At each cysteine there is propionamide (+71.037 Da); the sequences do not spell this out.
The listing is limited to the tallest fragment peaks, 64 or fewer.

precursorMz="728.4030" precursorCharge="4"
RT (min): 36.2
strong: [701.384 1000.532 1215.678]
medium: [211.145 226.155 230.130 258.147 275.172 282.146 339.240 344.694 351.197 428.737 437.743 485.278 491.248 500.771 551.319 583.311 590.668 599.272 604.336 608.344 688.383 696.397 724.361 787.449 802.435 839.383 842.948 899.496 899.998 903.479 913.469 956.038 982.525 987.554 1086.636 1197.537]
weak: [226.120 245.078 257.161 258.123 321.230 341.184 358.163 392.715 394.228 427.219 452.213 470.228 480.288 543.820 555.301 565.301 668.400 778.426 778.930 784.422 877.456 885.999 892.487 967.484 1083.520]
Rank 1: KPLPDHVSIVEPKDEILPTTPISEQK (confidence 99%)
Formula: C131H216N32O42; Precursor mass error: +2.7 ppm; Share of listed intensity explained: 82%; Bond coverage: 19 of 25; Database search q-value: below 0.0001; Neutral mass: 2909.583 Da; Order not fixed by the main ion series: K1-P2, P4-D5, P12-D14, S23-E24, Q25-K26
Fragment assignments: 275.172 -> y2 | 491.248 -> y4 | 604.336 -> y5 | 701.384 -> y6 | 351.197 -> y6++ | 802.435 -> y7 | 903.479 -> y8 | 1000.532 -> y9 | 500.771 -> y9++ | 226.155 -> b2 | 339.240 -> b3 | 551.319 -> b5 | 688.383 -> b6 | 344.694 -> b6++ | 230.130 -> b6+++ | 787.449 -> b7 | 394.228 -> b7++ | 437.743 -> b8++ | 987.554 -> b9 | 1086.636 -> b10 | 543.820 -> b10++ | 1215.678 -> b11 | 608.344 -> b11++ | 778.426 -> b14++ | 842.948 -> b15++ | 899.496 -> b16++ | 956.038 -> b17++ | 257.161 -> y2-H2O | 258.147 -> y2-NH3 | 784.422 -> y7-H2O | 392.715 -> y7-H2O++ | 982.525 -> y9-H2O | 321.230 -> b3-H2O | 428.737 -> b8-H2O++ | 485.278 -> b9-H2O++ | 211.145 -> int(PL) | 245.078 -> int(DE) | 341.184 -> int(PKD) | 358.163 -> int(DEI) | 427.219 -> int(PISE) | 470.228 -> int(EPKD) | 583.311 -> int(PKDEI) | 696.397 -> int(PKDEIL) | 778.930 -> b14++ 13C | 899.998 -> b16++ 13C

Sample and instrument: Species: Homo sapiens. Protein cleavage by trypsin. Fragmentation was carried out by HCD, with Orbitrap Fusion as the instrument.